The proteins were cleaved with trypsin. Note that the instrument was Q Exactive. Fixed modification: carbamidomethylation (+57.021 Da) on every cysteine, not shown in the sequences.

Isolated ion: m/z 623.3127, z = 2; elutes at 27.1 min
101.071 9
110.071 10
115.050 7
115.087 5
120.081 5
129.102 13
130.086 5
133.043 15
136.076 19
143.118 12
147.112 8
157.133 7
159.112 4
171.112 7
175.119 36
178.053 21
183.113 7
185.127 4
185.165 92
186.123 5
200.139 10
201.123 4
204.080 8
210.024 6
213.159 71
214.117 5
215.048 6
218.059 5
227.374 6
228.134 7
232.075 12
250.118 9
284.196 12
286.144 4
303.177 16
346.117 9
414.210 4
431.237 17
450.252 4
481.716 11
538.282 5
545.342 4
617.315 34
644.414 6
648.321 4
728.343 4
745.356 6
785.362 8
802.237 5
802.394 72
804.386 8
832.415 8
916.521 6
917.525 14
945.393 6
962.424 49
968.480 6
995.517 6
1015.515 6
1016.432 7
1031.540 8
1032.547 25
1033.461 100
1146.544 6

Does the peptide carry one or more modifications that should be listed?
Negative.

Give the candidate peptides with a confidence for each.
VLACGQWQQR
Estimated probability: 0.99
Could also be: none found

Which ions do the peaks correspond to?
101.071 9 Imm-Q
110.071 10 ?
115.050 7 ?
115.087 5 ?
120.081 5 ?
129.102 13 ?
130.086 5 ?
133.043 15 Imm-C(cam)
136.076 19 ?
143.118 12 ?
147.112 8 ?
157.133 7 int LA-CO
159.112 4 ?
171.112 7 ?
175.119 36 y1+
178.053 21 ?
183.113 7 ?
185.127 4 int LA
185.165 92 a2+
186.123 5 ?
200.139 10 ?
201.123 4 ?
204.080 8 int AC-CO
210.024 6 ?
213.159 71 b2+
214.117 5 ?
215.048 6 ?
218.059 5 int CG
227.374 6 ?
228.134 7 ?
232.075 12 int AC
250.118 9 ?
284.196 12 b3+
286.144 4 ?
303.177 16 y2+
346.117 9 int CGQ
414.210 4 y3-NH3+
431.237 17 y3+
450.252 4 ?
481.716 11 y7++
538.282 5 ?
545.342 4 ?
617.315 34 y4+
644.414 6 ?
648.321 4 ?
728.343 4 y5-NH3+
745.356 6 ?
785.362 8 y6-NH3+
802.237 5 ?
802.394 72 y6+
804.386 8 ?
832.415 8 ?
916.521 6 ?
917.525 14 ?
945.393 6 y7-NH3+
962.424 49 y7+
968.480 6 ?
995.517 6 ?
1015.515 6 ?
1016.432 7 y8-NH3+
1031.540 8 ?
1032.547 25 ?
1033.461 100 y8+
1146.544 6 y9+

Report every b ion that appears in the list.
b2 and b3.

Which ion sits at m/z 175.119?
The peak at m/z 175.119 comes from y1+, that is, the last residue (R), charge 1+.

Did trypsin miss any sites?
No missed cleavages.